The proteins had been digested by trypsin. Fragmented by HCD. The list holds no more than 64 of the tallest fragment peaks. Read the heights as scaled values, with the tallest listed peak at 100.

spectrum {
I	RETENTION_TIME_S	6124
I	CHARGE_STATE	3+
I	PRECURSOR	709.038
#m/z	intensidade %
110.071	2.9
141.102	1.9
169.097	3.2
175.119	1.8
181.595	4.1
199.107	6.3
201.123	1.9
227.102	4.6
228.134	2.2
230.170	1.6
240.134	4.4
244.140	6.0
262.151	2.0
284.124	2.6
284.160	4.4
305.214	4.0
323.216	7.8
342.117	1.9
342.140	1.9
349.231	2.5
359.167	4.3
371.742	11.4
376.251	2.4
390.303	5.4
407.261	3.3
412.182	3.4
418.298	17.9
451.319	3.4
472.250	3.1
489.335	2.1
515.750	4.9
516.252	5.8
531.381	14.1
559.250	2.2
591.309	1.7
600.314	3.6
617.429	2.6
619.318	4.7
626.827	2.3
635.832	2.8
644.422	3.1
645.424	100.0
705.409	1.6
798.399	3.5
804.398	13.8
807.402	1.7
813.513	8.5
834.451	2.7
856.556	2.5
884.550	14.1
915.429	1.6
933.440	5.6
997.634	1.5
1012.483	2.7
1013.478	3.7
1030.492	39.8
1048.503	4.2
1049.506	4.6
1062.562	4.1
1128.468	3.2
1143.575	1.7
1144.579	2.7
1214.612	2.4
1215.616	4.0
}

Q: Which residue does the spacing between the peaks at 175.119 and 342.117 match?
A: A residue mass of 166.998, that of serine (S) with phosphorylation, matches the observed gap of 166.998.

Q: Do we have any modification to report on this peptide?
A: Yes, the following: a TMTpro tag on the N-terminus and phosphorylation on S15.

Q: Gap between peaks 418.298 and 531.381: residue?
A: The match is leucine or isoleucine (L/I): gap 113.083, residue mass 113.084.

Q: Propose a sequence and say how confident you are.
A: [TMTpro]-ILNPAAIPEGQFIDS[Phospho]R (99%)

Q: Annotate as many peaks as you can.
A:
141.102 → PA-CO internal
169.097 → PA internal
175.119 → y1
199.107 → PE-CO internal
227.102 → PE internal
228.134 → LN internal
240.134 → PAA internal
244.140 → y2-H3PO4
284.124 → PEG internal
305.214 → cleaved tag
342.117 → y2
359.167 → y3-H3PO4
390.303 → a1
412.182 → PEGQ internal
418.298 → b1
472.250 → y4-H3PO4
515.750 → y9-H3PO4^2+
516.252 → y9-H3PO4^2+ isotope
531.381 → b2
559.250 → PEGQF internal
617.429 → a3
619.318 → y5-H3PO4
645.424 → b3
804.398 → y7-H3PO4
813.513 → b5
856.556 → a6
884.550 → b6
933.440 → y8-H3PO4
997.634 → b7
1030.492 → y9-H3PO4
1128.468 → y9
1143.575 → y10-H3PO4
1214.612 → y11-H3PO4

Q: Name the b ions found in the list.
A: b1, b2, b3, b5, b6 and b7.

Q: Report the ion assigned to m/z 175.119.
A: The peak at m/z 175.119 belongs to y1, i.e. the last residue (R), charge 1+.

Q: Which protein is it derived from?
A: Myosin-6 (Myh6, Q02566), residues 726 to 741 (shared; other genes: 1).

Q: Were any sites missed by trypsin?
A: There are none.